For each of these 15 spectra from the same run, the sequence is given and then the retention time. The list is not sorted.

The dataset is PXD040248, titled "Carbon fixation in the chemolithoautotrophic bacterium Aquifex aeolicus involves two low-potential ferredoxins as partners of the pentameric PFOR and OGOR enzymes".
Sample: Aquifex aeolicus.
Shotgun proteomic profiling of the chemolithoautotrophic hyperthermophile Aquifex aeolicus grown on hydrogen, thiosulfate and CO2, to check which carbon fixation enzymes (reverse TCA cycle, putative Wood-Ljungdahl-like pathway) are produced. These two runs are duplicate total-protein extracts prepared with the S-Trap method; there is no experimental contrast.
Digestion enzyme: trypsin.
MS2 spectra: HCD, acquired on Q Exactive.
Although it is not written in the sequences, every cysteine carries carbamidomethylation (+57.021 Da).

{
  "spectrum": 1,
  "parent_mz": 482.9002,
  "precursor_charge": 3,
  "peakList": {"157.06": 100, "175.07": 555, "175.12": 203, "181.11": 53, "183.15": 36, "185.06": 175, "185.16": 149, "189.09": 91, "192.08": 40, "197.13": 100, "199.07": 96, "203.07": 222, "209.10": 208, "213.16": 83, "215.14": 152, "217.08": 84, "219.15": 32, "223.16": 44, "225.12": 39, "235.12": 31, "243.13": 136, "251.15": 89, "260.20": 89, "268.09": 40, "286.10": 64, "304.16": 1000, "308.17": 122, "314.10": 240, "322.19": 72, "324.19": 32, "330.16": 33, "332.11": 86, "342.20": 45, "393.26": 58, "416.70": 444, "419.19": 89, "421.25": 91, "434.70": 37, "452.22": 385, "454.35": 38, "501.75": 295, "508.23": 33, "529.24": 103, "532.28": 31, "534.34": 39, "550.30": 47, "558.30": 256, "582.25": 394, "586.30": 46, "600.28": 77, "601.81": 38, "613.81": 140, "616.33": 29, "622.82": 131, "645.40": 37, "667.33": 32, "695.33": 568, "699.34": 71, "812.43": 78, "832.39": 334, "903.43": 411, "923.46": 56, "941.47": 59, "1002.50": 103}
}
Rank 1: DSELVAHLYDER
Estimated confidence: 99%
Close rivals: n/a
Explained peaks: a2 = 175.07, y1 = 175.12, AH-CO internal = 181.11, b2-H2O = 185.06, LV-CO internal = 185.16, SE-CO internal = 189.09, SE-H2O internal = 199.07, b2 = 203.07, AH internal = 209.10, LV internal = 213.16, EL-CO internal = 215.14, SE internal = 217.08, HL-CO internal = 223.16, EL-H2O internal = 225.12, EL internal = 243.13, HL internal = 251.15, y2 = 304.16, VAH internal = 308.17, b3-H2O = 314.10, AHL internal = 322.19, ELV-H2O internal = 324.19, b3 = 332.11, ELV internal = 342.20, y6++ = 416.70, y3 = 419.19, LVAH internal = 421.25, y7++ = 452.22, y8++ = 501.75, HLYD internal = 529.24, y9++ = 558.30, y4 = 582.25, y10-H2O++ = 613.81, y10++ = 622.82, y5 = 695.33, y6 = 832.39, y7 = 903.43, y8 = 1002.50
Recorded at 94.7 min

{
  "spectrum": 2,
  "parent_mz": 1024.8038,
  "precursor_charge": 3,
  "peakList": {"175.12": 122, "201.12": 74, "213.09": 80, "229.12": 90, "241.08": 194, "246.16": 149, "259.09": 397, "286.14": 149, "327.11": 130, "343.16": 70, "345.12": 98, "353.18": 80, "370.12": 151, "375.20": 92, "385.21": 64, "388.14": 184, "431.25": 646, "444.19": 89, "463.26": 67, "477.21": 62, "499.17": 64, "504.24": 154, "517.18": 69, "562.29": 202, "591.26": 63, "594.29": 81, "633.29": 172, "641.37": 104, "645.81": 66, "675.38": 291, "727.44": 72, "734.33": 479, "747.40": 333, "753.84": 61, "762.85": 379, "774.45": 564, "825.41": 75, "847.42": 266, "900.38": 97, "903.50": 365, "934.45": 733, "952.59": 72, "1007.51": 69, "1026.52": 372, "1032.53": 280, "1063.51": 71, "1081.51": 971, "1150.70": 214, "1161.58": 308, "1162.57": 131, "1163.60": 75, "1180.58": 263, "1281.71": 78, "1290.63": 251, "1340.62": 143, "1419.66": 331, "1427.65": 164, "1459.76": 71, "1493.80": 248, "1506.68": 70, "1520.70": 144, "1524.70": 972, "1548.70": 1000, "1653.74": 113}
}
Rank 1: RELYLVEEEEEEPSCVFSLTEEEAR
Estimated confidence: 99%
Close rivals: n/a
Explained peaks: y1 = 175.12, SL internal = 201.12, VE internal = 229.12, EE-H2O internal = 241.08, y2 = 246.16, EE internal = 259.09, PSC-H2O internal = 327.11, PSC internal = 345.12, EEE-H2O internal = 370.12, y3 = 375.20, EEE internal = 388.14, PSCV internal = 444.19, y4 = 504.24, EEEE internal = 517.18, b4 = 562.29, PSCVF internal = 591.26, y5 = 633.29, b10++ = 645.81, b5 = 675.38, y6 = 734.33, y13-H2O++ = 753.84, y13++ = 762.85, b6 = 774.45, y7 = 847.42, b7 = 903.50, y8 = 934.45, b8 = 1032.53, y9-H2O = 1063.51, y9 = 1081.51, b9 = 1161.58, y10-H2O = 1162.57, y10 = 1180.58, b10 = 1290.63, y11 = 1340.62, b11 = 1419.66, y12 = 1427.65, y13-H2O = 1506.68, a12 = 1520.70, y13 = 1524.70, b12 = 1548.70, y14 = 1653.74
Recorded at 132.4 min

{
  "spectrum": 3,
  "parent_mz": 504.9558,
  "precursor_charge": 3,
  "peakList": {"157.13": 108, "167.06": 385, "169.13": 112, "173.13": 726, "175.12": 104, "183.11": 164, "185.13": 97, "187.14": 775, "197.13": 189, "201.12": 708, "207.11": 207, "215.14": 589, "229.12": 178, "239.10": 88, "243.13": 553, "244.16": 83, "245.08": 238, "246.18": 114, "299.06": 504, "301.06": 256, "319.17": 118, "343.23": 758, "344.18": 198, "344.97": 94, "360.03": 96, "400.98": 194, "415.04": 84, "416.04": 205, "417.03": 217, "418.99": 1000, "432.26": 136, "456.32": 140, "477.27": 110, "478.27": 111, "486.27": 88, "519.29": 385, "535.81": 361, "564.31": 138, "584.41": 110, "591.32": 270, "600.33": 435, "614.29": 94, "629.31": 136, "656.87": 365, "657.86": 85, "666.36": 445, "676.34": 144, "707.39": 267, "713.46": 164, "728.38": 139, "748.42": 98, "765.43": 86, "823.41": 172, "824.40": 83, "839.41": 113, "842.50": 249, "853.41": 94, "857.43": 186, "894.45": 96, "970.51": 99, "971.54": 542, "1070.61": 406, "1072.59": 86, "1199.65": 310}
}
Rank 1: VTIEVEEEKIPVK
Estimated confidence: 99%
Close rivals: n/a
Explained peaks: a2 = 173.13, b2-H2O = 183.11, b2 = 201.12, y2 = 246.18, y3 = 343.23, TIE internal = 344.18, y4 = 456.32, y8-H2O++ = 477.27, y8++ = 486.27, y9++ = 535.81, y5 = 584.41, y10-H2O++ = 591.32, y10++ = 600.33, y11++ = 656.87, y12++ = 707.39, y6 = 713.46, y7 = 842.50, y8 = 971.54, y9 = 1070.61, y10 = 1199.65
Recorded at 86.8 min

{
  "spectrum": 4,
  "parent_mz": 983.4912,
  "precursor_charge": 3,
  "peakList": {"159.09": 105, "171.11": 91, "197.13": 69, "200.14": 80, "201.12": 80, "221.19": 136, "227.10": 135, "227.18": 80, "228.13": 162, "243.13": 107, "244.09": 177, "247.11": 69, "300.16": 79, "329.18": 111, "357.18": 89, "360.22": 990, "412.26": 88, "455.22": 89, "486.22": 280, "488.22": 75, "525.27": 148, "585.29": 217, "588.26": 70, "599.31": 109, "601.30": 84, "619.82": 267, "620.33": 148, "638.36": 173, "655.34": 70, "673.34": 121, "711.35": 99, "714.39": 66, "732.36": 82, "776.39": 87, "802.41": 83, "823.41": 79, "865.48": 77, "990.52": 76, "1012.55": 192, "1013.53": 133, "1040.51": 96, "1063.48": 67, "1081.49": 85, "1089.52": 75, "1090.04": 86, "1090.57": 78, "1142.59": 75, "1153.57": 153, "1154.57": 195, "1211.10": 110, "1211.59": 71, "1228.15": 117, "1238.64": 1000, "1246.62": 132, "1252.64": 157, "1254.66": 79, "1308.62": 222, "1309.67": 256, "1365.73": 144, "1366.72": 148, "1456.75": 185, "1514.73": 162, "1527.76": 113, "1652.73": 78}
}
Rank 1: AGDIEVFDSFINLAFAPEFNIIAGSYK
Estimated confidence: 99%
Close rivals: n/a
Explained peaks: IN-CO internal = 200.14, PE internal = 227.10, II internal = 227.18, IN internal = 228.13, IE internal = 243.13, b3 = 244.09, a4 = 329.18, b4 = 357.18, INLA internal = 412.26, b5 = 486.22, PEFN internal = 488.22, y5 = 525.27, b6 = 585.29, PEFNI internal = 601.30, y11++ = 619.82, y6-H2O = 620.33, y6 = 638.36, y12++ = 655.34, PEFNII internal = 714.39, b7 = 732.36, y8 = 865.48, y9 = 1012.55, b10-H2O = 1063.48, b10 = 1081.49, y11 = 1238.64, b12 = 1308.62, y12 = 1309.67, y13 = 1456.75, y14 = 1527.76
Recorded at 142.6 min

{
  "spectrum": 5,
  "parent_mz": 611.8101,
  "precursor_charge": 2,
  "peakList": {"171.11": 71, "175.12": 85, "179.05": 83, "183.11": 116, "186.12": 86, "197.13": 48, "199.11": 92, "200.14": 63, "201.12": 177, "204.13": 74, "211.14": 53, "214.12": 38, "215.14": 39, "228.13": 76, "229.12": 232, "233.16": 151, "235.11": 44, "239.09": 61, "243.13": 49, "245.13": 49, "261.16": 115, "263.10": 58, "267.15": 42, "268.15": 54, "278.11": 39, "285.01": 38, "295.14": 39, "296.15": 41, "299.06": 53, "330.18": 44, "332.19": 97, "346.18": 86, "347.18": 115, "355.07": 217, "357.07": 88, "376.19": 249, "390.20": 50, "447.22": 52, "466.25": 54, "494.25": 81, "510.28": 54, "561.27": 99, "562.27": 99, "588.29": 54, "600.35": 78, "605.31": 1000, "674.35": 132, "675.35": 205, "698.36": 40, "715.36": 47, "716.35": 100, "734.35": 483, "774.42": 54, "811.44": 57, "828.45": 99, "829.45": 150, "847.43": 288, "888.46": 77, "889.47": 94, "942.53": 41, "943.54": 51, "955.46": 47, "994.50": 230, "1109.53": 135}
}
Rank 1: LDFLEPMTTR
Estimated confidence: 99%
Close rivals: n/a
Explained peaks: y1 = 175.12, a2 = 201.12, LE-CO internal = 215.14, b2 = 229.12, FL-CO internal = 233.16, DF-CO internal = 235.11, LE internal = 243.13, FL internal = 261.16, DF internal = 263.10, b3 = 376.19, FLE internal = 390.20, y5 = 605.31, b6 = 715.36, y6 = 734.35, y7 = 847.43, y8 = 994.50, y9 = 1109.53
Recorded at 122.5 min

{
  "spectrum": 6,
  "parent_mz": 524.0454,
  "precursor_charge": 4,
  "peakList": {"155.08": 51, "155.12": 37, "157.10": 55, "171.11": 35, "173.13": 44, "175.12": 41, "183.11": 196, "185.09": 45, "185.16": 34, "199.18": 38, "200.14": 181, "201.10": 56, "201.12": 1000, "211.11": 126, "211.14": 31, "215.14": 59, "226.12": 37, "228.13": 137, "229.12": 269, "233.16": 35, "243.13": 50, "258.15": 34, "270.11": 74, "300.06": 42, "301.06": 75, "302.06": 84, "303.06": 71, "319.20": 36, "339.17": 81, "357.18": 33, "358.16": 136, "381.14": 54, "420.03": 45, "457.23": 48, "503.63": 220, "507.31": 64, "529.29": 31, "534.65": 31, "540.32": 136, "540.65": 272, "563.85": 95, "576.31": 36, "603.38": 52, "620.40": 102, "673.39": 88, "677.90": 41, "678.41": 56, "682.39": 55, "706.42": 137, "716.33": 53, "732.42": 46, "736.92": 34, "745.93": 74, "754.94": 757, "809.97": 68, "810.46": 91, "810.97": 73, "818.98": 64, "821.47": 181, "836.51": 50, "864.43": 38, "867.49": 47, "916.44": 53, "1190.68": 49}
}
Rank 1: DLEVQPGDILARIPKETAK
Estimated confidence: 99%
Close rivals: n/a
Explained peaks: PG internal = 155.08, y2-H2O = 200.14, a2 = 201.12, b2-H2O = 211.11, IP internal = 211.14, LE-CO internal = 215.14, QP internal = 226.12, VQ internal = 228.13, b2 = 229.12, LE internal = 243.13, KE internal = 258.15, PGD internal = 270.11, y3 = 319.20, EVQ-H2O internal = 339.17, EVQ internal = 357.18, b3 = 358.16, b4 = 457.23, y14+++ = 503.63, y9++ = 507.31, y10++ = 563.85, y11++ = 620.40, y6 = 673.39, y12++ = 677.90, y12++ isotope = 678.41, y13++ = 706.42, y14-H2O++ = 745.93, y14++ = 754.94, y15-H2O++ = 809.97, y15-NH3++ = 810.46, y15++ = 818.98
Recorded at 125.4 min

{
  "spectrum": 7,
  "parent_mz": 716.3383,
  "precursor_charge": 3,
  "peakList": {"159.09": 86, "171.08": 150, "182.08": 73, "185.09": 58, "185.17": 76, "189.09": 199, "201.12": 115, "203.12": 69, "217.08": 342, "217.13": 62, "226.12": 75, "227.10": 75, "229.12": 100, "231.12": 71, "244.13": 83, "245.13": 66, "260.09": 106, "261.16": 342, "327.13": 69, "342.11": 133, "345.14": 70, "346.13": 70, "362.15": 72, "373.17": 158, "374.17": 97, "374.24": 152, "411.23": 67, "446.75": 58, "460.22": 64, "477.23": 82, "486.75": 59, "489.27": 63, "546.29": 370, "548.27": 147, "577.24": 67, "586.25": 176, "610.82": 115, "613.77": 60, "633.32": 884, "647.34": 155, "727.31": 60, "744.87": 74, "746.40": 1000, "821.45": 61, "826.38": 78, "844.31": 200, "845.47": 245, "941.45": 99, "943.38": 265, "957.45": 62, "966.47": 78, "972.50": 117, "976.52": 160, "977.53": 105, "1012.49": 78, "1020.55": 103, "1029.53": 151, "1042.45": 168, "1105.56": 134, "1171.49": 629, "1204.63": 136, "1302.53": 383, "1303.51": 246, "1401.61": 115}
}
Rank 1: TDEETMHVVEMVLSGDINK
Estimated confidence: 99%
Close rivals: n/a
Explained peaks: a2 = 189.09, LS internal = 201.12, MV-CO internal = 203.12, b2 = 217.08, VE internal = 229.12, MV internal = 231.12, y2-NH3 = 244.13, SGD internal = 260.09, y2 = 261.16, b3 = 346.13, LSGD internal = 373.17, y3 = 374.24, y4 = 489.27, y5 = 546.29, b10-H2O++ = 577.24, b10++ = 586.25, y6 = 633.32, y7 = 746.40, b7 = 844.31, y8 = 845.47, b8 = 943.38, y17-NH3++ = 957.45, y9 = 976.52, b9 = 1042.45, y10 = 1105.56, b10 = 1171.49, y11 = 1204.63, b11 = 1302.53, b12 = 1401.61
Further peaks fit a co-eluting peptide: FTMFMPSFQGPEVVASAGDK [z=3] - y5 = 477.23, y6 = 548.27, y7 = 647.34, y10 = 972.50, y11 = 1029.53
Recorded at 138.2 min

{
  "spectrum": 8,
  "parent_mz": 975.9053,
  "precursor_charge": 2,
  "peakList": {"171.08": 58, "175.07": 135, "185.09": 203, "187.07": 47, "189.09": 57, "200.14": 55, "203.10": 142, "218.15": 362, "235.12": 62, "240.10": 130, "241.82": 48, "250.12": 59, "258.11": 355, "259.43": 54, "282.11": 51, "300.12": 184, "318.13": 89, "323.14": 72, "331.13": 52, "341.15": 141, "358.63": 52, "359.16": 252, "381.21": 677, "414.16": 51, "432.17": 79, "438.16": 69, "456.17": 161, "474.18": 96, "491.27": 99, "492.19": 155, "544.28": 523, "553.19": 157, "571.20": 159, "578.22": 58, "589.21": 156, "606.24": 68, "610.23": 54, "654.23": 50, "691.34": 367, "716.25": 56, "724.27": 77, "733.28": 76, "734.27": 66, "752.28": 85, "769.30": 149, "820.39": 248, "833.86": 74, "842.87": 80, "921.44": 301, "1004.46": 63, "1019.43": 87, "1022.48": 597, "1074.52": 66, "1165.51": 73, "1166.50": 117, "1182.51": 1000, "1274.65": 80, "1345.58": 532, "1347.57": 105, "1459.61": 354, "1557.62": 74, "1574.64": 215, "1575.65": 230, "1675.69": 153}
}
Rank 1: SSTTDNYCTTEFYYAK
Estimated confidence: 99%
Close rivals: n/a
Explained peaks: ST-H2O internal = 171.08, b2 = 175.07, TT-H2O internal = 185.09, ST internal = 189.09, y2-H2O = 200.14, TT internal = 203.10, y2 = 218.15, b3-H2O = 258.11, TTD-H2O internal = 300.12, TTD internal = 318.13, TDN internal = 331.13, b4-H2O = 359.16, y3 = 381.21, TTDN internal = 432.17, b5-H2O = 474.18, b5 = 492.19, y4 = 544.28, b6-NH3 = 589.21, b6 = 606.24, y5 = 691.34, b7-NH3 = 752.28, b7 = 769.30, y6 = 820.39, y7 = 921.44, y8 = 1022.48, y9 = 1182.51, y10 = 1345.58, y11 = 1459.61, y12-NH3 = 1557.62, y12 = 1574.64, y12 isotope = 1575.65, y13 = 1675.69
Recorded at 94.9 min

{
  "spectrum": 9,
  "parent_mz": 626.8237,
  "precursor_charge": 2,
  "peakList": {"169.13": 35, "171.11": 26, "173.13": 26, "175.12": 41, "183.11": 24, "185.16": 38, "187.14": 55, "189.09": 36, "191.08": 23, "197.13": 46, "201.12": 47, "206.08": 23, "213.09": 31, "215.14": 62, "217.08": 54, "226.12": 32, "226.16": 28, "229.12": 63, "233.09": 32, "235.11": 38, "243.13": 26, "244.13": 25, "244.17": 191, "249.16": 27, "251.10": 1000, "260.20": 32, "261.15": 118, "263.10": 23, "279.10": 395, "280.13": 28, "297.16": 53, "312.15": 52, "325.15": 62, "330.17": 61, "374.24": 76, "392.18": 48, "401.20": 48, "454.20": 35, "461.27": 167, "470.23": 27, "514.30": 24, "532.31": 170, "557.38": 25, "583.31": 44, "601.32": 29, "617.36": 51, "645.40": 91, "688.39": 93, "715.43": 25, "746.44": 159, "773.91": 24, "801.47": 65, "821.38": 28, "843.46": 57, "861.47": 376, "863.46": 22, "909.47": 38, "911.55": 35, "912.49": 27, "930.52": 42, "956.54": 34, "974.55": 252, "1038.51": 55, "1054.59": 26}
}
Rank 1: DYLDTLASLNK
Estimated confidence: 99%
Close rivals: n/a
Explained peaks: SL-CO internal = 173.13, SL-H2O internal = 183.11, TL-CO internal = 187.14, DT-CO internal = 189.09, TL-H2O internal = 197.13, SL internal = 201.12, TL internal = 215.14, DT internal = 217.08, LD internal = 229.12, y2-NH3 = 244.13, a2 = 251.10, y2 = 261.15, b2 = 279.10, LDT-H2O internal = 312.15, LDT internal = 330.17, y3 = 374.24, b3 = 392.18, DTLA internal = 401.20, y4 = 461.27, y5-H2O = 514.30, y5 = 532.31, y6 = 645.40, y7 = 746.44, y8-H2O = 843.46, y8 = 861.47, y9-H2O = 956.54, y9 = 974.55
Recorded at 128.8 min

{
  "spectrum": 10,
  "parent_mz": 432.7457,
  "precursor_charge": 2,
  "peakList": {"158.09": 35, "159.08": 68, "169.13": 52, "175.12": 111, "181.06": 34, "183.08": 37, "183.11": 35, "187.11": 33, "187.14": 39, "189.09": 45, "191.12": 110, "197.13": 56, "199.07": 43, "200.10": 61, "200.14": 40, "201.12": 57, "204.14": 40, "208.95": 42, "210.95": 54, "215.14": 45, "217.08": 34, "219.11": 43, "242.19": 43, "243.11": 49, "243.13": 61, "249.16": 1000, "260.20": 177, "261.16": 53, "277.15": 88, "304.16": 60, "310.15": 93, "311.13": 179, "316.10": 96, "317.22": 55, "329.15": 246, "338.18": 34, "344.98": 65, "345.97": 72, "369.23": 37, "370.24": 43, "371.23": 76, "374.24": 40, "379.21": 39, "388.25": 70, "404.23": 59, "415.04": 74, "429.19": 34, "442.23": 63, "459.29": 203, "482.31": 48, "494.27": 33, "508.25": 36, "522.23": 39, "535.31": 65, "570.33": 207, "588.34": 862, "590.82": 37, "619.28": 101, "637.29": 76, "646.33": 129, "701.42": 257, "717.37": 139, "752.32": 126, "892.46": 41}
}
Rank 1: YIEAQLK
Estimated confidence: 99%
Close rivals: n/a
Explained peaks: AQ internal = 200.10, IE-CO internal = 215.14, y2-H2O = 242.19, IE internal = 243.13, a2 = 249.16, y2 = 260.20, b2 = 277.15, EAQ-H2O internal = 311.13, EAQ internal = 329.15, y3-H2O = 370.24, y3-NH3 = 371.23, y3 = 388.25, IEAQ internal = 442.23, y4 = 459.29, y5-H2O = 570.33, y5 = 588.34, y6 = 701.42
Recorded at 48.9 min

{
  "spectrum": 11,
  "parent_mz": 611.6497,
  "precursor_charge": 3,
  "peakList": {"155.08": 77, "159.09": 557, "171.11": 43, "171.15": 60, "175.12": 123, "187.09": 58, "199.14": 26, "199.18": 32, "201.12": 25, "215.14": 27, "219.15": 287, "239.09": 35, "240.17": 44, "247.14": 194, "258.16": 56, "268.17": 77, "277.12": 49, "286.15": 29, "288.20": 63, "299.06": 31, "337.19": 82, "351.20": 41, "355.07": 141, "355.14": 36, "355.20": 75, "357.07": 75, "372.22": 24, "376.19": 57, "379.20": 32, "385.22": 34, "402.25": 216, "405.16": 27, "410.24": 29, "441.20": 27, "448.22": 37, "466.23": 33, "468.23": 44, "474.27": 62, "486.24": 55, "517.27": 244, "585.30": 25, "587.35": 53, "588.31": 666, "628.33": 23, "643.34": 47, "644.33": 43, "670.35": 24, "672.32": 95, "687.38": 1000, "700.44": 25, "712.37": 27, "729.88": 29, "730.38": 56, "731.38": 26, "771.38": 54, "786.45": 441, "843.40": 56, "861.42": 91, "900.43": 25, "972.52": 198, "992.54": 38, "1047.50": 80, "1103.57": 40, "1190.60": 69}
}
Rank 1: VFEPGLSMWVVADNIR
Estimated confidence: 99%
Close rivals: n/a
Explained peaks: PG internal = 155.08, immonium W = 159.09, GL internal = 171.11, VV-CO internal = 171.15, y1 = 175.12, VV internal = 199.14, LS internal = 201.12, a2 = 219.15, b2 = 247.14, WV-CO internal = 258.16, PGL internal = 268.17, FE internal = 277.12, WV internal = 286.15, y2 = 288.20, PGLS internal = 355.20, b3 = 376.19, y3-NH3 = 385.22, y3 = 402.25, SMW internal = 405.16, PGLSM internal = 486.24, y4 = 517.27, y5 = 588.31, b6 = 643.34, y6-NH3 = 670.35, PGLSMW internal = 672.32, y6 = 687.38, b7-H2O = 712.37, y7 = 786.45, b8-H2O = 843.40, b8 = 861.42, y8 = 972.52, b9 = 1047.50, y9 = 1103.57, y10 = 1190.60
Recorded at 140.0 min

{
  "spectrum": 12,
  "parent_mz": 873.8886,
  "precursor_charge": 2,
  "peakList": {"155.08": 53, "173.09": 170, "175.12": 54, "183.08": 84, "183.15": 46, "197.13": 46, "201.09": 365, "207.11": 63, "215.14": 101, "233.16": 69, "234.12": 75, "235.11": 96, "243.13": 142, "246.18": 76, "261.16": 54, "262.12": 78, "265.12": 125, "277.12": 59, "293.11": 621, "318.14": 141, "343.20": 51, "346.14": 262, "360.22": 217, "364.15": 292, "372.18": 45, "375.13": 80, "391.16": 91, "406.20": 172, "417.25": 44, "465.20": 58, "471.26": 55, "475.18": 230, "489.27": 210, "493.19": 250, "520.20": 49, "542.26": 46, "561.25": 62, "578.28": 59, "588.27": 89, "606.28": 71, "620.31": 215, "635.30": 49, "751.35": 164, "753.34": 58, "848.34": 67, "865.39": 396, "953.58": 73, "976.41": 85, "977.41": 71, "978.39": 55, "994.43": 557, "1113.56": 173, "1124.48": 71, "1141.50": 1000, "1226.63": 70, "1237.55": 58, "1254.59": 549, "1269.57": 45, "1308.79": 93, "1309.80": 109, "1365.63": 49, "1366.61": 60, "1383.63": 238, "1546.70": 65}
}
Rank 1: EAYELFENMMENVK
Estimated confidence: 99%
Close rivals: n/a
Explained peaks: a2 = 173.09, b2-H2O = 183.08, b2 = 201.09, AY-CO internal = 207.11, EL-CO internal = 215.14, LF-CO internal = 233.16, AY internal = 235.11, EL internal = 243.13, y2 = 246.18, LF internal = 261.16, YE-CO internal = 265.12, FE internal = 277.12, YE internal = 293.11, y3-NH3 = 343.20, b3-H2O = 346.14, y3 = 360.22, b3 = 364.15, ENM internal = 375.13, FEN internal = 391.16, YEL internal = 406.20, a4 = 465.20, y4-H2O = 471.26, b4-H2O = 475.18, y4 = 489.27, b4 = 493.19, a5 = 578.28, b5-H2O = 588.27, b5 = 606.28, y5 = 620.31, y6 = 751.35, b6 = 753.34, y7 = 865.39, y8-H2O = 976.41, y8-NH3 = 977.41, y8 = 994.43, y9-NH3 = 1124.48, y9 = 1141.50, y10-NH3 = 1237.55, y10 = 1254.59, y11-NH3 = 1366.61, y11 = 1383.63, y12 = 1546.70
Recorded at 137.5 min

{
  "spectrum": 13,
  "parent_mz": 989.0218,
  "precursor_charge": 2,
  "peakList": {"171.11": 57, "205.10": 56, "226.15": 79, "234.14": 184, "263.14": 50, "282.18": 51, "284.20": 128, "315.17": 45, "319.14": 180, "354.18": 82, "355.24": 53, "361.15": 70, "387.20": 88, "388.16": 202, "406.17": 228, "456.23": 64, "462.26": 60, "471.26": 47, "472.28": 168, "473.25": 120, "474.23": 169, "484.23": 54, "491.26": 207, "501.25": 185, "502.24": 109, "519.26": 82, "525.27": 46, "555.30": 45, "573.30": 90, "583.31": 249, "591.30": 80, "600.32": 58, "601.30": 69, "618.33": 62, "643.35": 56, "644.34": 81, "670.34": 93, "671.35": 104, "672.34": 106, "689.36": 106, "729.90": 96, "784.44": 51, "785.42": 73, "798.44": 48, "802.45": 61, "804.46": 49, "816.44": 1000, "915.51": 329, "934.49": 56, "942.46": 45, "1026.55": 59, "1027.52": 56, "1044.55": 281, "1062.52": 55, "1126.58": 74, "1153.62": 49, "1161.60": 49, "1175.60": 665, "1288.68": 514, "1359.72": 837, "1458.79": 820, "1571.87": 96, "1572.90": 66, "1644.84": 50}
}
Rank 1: FGNSIVALMEVPKEEVSK
Estimated confidence: 99%
Close rivals: n/a
Explained peaks: VA internal = 171.11, b2 = 205.10, PK internal = 226.15, y2 = 234.14, IVA internal = 284.20, NSI internal = 315.17, b3 = 319.14, b4-H2O = 388.16, b4 = 406.17, y4 = 462.26, a5 = 491.26, b5-H2O = 501.25, b5-NH3 = 502.24, b5 = 519.26, PKEEV internal = 583.31, y5 = 591.30, b6-H2O = 600.32, b6-NH3 = 601.30, b6 = 618.33, PKEEVS internal = 670.34, b7-H2O = 671.35, b7-NH3 = 672.34, b7 = 689.36, y13++ = 729.90, b8-H2O = 784.44, b8-NH3 = 785.42, y7-H2O = 798.44, b8 = 802.45, y7 = 816.44, y8 = 915.51, y9-H2O = 1026.55, y9-NH3 = 1027.52, y9 = 1044.55, b10 = 1062.52, b11 = 1161.60, y10 = 1175.60, y11 = 1288.68, y12 = 1359.72, y13 = 1458.79, y14 = 1571.87, b15 = 1644.84
Recorded at 129.1 min

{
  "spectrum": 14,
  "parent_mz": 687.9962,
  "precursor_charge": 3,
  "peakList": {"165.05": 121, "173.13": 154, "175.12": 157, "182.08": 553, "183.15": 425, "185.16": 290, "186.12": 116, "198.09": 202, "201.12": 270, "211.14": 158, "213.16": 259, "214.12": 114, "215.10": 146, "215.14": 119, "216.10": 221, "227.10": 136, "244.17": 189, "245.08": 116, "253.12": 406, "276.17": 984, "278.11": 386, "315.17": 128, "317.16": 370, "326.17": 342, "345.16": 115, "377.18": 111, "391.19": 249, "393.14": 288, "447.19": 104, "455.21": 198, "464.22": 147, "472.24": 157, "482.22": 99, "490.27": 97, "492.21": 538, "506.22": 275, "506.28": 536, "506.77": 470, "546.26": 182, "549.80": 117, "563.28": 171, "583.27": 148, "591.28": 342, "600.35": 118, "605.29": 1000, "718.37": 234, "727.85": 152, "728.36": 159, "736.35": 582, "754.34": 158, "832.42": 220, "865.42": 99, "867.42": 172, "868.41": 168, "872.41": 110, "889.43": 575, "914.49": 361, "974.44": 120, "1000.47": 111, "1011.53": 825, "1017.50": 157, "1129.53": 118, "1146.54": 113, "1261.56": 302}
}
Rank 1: VDYNVPLDEQGNIVDDTR
Estimated confidence: 99%
Close rivals: n/a
Explained peaks: y1 = 175.12, b2 = 215.10, y2 = 276.17, PLD internal = 326.17, YNV internal = 377.18, y3 = 391.19, PLDE internal = 455.21, a4 = 464.22, b4 = 492.21, y4 = 506.22, a5 = 563.28, PLDEQ internal = 583.27, b5 = 591.28, y5 = 605.29, y6 = 718.37, y13-NH3++ = 727.85, y13-NH3++ isotope = 728.36, y13++ = 736.35, y7 = 832.42, y8-NH3 = 872.41, y8 = 889.43, y9-NH3 = 1000.47, y9 = 1017.50, y10 = 1146.54, y11 = 1261.56
Recorded at 117.2 min

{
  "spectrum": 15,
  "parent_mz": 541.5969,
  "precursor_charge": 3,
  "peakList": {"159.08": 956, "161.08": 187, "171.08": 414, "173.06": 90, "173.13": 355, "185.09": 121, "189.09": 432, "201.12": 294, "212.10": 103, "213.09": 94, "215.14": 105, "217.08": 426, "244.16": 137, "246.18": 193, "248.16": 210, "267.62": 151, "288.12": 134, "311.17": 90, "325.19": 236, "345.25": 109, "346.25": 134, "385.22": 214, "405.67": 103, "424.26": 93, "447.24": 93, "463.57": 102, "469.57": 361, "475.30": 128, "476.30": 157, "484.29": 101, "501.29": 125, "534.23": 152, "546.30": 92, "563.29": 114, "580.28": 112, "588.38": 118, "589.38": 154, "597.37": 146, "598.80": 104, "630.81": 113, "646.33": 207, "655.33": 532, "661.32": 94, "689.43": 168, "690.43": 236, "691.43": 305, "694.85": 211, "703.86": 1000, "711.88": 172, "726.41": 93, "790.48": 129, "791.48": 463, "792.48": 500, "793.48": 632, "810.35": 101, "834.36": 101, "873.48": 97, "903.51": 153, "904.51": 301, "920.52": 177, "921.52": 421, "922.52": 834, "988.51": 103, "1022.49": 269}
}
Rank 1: TDPPSHDFELVHTK
Estimated confidence: 99%
Close rivals: n/a
Explained peaks: a2 = 189.09, b2 = 217.08, y2 = 248.16, y3 = 385.22, y12+++ = 469.57, y4 = 484.29, PPSHD internal = 534.23, y9++ = 563.29, y5 = 597.37, y11-H2O++ = 646.33, y11++ = 655.33, y12-H2O++ = 694.85, y12++ = 703.86, y6 = 726.41, y7 = 873.48, y8 = 988.51
Recorded at 63.4 min